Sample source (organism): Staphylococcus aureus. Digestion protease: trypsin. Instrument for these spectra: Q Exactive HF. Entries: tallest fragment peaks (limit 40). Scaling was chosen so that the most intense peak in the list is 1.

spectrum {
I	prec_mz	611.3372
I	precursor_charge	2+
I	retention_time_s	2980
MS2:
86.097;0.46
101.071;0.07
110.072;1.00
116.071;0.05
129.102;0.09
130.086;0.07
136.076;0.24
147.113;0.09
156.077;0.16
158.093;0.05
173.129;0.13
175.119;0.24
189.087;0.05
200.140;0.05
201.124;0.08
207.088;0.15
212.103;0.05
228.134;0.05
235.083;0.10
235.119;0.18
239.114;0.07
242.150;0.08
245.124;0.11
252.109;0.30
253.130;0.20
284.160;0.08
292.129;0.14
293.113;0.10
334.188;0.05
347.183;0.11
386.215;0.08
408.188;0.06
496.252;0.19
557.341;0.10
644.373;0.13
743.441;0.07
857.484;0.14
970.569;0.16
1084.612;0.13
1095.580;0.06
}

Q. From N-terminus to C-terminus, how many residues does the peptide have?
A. 11 residues in total.

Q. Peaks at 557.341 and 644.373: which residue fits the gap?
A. The match is serine (S): gap 87.032, residue mass 87.032.

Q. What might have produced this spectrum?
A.
1. HNLNVSPATIR: 99%

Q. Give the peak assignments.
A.
m/z 175.119: y1
m/z 557.341: y5
m/z 644.373: y6
m/z 743.441: y7
m/z 857.484: y8
m/z 970.569: y9
m/z 1084.612: y10
m/z 252.109: b2
m/z 158.093: y1-NH3
m/z 235.083: b2-NH3
m/z 347.183: b3-H2O
m/z 200.140: int(NL-CO)
m/z 228.134: int(NL)
m/z 284.160: int(VSP)
m/z 86.097: Imm-L/I
m/z 110.072: Imm-H